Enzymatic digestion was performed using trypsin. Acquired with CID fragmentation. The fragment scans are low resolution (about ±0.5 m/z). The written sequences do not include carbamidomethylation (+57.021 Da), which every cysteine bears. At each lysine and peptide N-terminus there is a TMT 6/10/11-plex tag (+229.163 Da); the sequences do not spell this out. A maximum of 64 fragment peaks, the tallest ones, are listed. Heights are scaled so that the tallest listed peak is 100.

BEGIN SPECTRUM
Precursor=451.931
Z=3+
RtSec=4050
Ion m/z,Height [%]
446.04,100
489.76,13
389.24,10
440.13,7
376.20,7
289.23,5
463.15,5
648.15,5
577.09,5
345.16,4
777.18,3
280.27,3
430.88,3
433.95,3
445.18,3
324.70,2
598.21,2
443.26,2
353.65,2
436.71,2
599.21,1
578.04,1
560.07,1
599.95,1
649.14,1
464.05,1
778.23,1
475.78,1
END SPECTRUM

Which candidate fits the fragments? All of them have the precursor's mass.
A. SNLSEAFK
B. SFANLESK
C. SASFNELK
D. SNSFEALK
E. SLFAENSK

E, which is SLFAENSK.

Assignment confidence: 99%
Peaks accounted for: 376.20 = y1+ | 389.24 = y5++ or b5++ | 463.15 = y2+ | 464.05 = y2+ M+1 | 489.76 = b7++ | 648.15 = b4+ | 649.14 = b4+ M+1